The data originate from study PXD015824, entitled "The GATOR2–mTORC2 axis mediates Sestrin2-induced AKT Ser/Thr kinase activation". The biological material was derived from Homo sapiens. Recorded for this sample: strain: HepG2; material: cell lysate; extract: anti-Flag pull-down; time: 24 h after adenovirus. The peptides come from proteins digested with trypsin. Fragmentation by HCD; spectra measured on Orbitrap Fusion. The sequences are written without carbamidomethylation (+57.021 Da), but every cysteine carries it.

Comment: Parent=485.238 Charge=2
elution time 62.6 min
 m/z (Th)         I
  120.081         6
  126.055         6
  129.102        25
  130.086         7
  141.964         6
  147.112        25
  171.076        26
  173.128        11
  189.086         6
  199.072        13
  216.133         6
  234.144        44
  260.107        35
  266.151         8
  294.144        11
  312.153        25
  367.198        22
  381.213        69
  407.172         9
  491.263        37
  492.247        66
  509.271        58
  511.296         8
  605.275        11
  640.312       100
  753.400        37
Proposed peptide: ESLMQFSK
Certainty: 99%
PTMs: none
Formula: C42H68N10O14S
Theoretical neutral mass: 968.4637 Da
Intensity explained: 84%
Bonds covered: 6 of 7
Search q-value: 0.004
Measured neutral mass: 968.461 Da
Order not shown by the fragments: E1-S2
Marked peaks: 120.081 immonium F; 129.102 y1-H2O; 130.086 y1-NH3; 147.112 y1; 189.086 a2; 199.072 b2-H2O; 216.133 y2-H2O; 234.144 y2; 260.107 int MQ; 312.153 b3-H2O; 381.213 y3; 407.172 int MQF; 491.263 y4-H2O; 492.247 y4-NH3; 509.271 y4; 640.312 y5; 753.400 y6